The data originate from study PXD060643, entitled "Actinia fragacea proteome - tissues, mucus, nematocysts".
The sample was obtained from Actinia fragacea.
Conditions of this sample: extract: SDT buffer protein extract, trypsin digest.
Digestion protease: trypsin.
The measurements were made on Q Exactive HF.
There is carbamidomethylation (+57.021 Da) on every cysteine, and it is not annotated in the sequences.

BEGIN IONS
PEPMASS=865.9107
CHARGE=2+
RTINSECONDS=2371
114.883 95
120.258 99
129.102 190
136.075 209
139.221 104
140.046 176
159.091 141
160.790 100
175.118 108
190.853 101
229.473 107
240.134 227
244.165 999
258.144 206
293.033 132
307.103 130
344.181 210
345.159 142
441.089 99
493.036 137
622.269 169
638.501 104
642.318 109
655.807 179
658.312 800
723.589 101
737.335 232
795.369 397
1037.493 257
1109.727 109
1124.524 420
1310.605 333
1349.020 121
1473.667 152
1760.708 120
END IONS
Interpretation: GTVYWSELHPEEAGR
Posterior probability: 0.99
Mods: none
Calculated monoisotopic mass: 1729.8060 Da
Share of listed intensity explained: 50%
Bonds covered: 7 of 14
Source protein: Uncharacterized protein LOC116297910 (LOC116297910, A0A6P8I3Q6)
Location: 38-52
Precursor neutral mass: 1729.807 Da
Peak assignments: 658.31: y(6), 1124.52: y(10), 795.37: y(7), 1310.61: y(11), 1037.49: y(9), 737.34: y(12)^2+, 240.13: b(3)-H2O, 136.08: immonium Y, 258.14: b(3), 655.81: y(11)^2+, 1473.67: y(12), 159.09: immonium W, 175.12: y(1)